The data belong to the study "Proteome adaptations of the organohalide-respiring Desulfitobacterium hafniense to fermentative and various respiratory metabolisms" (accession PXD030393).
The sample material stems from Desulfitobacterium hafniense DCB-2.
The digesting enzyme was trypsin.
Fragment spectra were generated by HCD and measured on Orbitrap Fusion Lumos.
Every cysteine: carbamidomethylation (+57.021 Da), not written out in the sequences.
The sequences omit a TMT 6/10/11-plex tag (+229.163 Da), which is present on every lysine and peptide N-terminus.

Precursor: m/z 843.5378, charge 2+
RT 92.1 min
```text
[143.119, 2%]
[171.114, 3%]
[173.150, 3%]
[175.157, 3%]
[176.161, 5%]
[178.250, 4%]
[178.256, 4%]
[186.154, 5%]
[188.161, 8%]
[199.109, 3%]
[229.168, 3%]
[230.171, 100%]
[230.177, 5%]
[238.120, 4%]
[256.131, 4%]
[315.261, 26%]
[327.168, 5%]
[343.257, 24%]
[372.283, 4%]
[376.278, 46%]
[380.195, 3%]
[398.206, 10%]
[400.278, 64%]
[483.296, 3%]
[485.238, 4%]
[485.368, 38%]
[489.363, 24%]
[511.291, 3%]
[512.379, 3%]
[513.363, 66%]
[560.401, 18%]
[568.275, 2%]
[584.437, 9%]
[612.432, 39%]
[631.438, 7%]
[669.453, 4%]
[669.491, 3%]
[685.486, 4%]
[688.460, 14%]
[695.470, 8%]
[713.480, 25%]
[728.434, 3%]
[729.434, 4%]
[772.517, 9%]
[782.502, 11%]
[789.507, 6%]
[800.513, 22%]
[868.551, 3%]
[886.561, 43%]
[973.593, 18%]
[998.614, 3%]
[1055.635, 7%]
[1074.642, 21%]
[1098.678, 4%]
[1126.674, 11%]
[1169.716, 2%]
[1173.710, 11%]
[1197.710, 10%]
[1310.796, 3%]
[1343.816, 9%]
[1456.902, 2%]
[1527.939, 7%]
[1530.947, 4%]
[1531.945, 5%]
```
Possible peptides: {"IGIVTSPTGAAIK": 0.99}
PTMs: only the fixed ones
Chemical formula: C71[13C]8H138N16[15N]2O21
Calculated mass: 1685.0493 Da
From protein: Exodeoxyribonuclease 7 large subunit (xseA, Q24V00)
Residues: 143-155
Organism: Desulfitobacterium hafniense
Stretches of unproven order: none
Labelled peaks:
internal GI-CO 143.119
internal GI 171.114
internal PT 199.109
tag ion 230.171
internal PTG-H2O 238.120
internal PTG 256.131
a1+ 315.261
internal PTGA 327.168
b1+ 343.257
a2+ 372.283
y1+ 376.278
internal PTGAA 398.206
b2+ 400.278
a3+ 485.368
y2+ 489.363
internal PTGAAI 511.291
b3+ 513.363
y3+ 560.401
a4+ 584.437
b4+ 612.432
y4+ 631.438
a5+ 685.486
y5+ 688.460
b5-H2O+ 695.470
b5+ 713.480
a6+ 772.517
b6-H2O+ 782.502
y6+ 789.507
b6+ 800.513
y7-H2O+ 868.551
y7+ 886.561
y8+ 973.593
b8+ 998.614
b9+ 1055.635
y9+ 1074.642
a10+ 1098.678
b10+ 1126.674
a11+ 1169.716
y10+ 1173.710
b11+ 1197.710
b12+ 1310.796
y12+ 1343.816